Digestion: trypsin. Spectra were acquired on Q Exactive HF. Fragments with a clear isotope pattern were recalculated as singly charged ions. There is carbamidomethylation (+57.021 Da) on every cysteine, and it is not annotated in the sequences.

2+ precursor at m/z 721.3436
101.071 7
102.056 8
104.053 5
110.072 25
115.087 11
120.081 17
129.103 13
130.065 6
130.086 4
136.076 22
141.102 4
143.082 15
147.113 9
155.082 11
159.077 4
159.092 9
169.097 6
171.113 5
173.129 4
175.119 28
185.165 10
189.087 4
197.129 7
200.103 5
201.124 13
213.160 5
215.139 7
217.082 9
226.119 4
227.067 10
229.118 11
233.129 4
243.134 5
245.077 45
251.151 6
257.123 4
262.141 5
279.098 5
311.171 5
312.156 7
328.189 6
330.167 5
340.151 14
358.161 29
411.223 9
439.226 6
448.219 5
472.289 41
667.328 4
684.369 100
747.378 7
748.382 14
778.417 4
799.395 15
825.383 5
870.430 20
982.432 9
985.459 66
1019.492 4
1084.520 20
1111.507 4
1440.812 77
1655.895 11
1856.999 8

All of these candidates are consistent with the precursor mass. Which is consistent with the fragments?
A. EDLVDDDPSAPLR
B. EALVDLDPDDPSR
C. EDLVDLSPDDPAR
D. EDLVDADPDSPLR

D

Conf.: 99%
Annotation:
102.056 → a1
175.119 → y1
185.165 → int(LV-CO)
201.124 → int(DL-CO)
213.160 → int(LV)
217.082 → a2
227.067 → b2-H2O
229.118 → int(DL)
245.077 → b2
328.189 → int(DLV)
330.167 → a3
340.151 → b3-H2O
358.161 → b3
472.289 → y4
684.369 → y6
799.395 → y7
870.430 → y8
985.459 → y9
1084.520 → y10